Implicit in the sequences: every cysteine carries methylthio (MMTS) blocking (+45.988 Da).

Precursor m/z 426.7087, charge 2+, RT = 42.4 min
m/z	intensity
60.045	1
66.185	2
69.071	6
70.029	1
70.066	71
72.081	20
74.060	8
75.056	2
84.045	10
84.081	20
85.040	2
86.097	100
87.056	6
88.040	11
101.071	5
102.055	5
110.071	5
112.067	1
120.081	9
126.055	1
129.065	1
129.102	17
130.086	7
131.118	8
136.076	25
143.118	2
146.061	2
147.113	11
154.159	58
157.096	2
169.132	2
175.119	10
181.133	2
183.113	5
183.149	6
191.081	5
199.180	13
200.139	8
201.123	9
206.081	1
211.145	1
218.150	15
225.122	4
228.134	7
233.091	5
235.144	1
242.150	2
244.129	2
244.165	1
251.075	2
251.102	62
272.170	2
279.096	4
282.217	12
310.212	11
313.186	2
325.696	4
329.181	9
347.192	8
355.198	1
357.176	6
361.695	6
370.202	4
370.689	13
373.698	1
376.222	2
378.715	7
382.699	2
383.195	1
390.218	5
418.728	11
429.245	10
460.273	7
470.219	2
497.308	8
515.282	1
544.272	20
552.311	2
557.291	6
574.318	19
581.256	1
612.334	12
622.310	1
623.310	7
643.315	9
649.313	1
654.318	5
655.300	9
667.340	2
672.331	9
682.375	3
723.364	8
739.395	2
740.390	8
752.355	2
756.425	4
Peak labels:
* 147.113 = y1
* 218.150 = y2
* 347.192 = y3
* 460.273 = y4
* 574.318 = y5
* 279.096 = b2
* 129.102 = y1-H2O
* 130.086 = y1-NH3
* 200.139 = y2-H2O
* 201.123 = y2-NH3
* 329.181 = y3-H2O
* 557.291 = y5-NH3
* 88.040 = a1
* 251.102 = a2
* 357.176 = internal NIE
* 84.045 = Imm-E-H2O
* 84.081 = Imm-K-NH3
* 86.097 = Imm-L/I
* 87.056 = Imm-N
* 102.055 = Imm-E
* 136.076 = Imm-Y
Best hit: DYNIEAK (99%)
Modified residues: none
Formula: C37H57N9O14
Theoretical neutral mass: 851.4025 Da
Matched intensity: 43%
Bonds covered: 5 of 6
From protein: Phospholipid:diacylglycerol acyltransferase (LRO1, P40345)
Protein positions: 166-172
Taxon: Saccharomyces cerevisiae
Precursor neutral mass: 851.403 Da
Stretches of unproven order: D1-Y2

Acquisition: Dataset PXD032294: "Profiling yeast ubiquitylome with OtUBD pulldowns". This sample is of Saccharomyces cerevisiae origin. Sample conditions: material: whole cell lysate, affinity pulldown eluate; medium: YPD; time: mid-exponential phase. Proteins were cut into peptides with trypsin. Acquired on Q Exactive.